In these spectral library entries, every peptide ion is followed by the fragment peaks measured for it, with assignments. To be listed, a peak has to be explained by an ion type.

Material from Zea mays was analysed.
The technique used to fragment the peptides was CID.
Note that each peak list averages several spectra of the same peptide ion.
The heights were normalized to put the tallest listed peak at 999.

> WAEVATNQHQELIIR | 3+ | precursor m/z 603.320
387.165;231 b3
514.366;107 y4
567.297;112 y9-NH3^2
597.634;296 precursor-NH3^3
597.977;135 precursor-NH3^3+i
625.402;137 y5-H2O
626.339;439 y10^2
643.406;162 y5
653.340;321 y11-NH3^2
661.851;735 y11^2
702.379;124 y12-H2O^2
711.384;583 y12^2
766.897;258 y13-H2O^2
771.453;672 y6
775.907;837 y13^2
802.915;204 y14-NH3^2
811.422;999 y14^2
908.517;284 y7
Estimated probability: 99%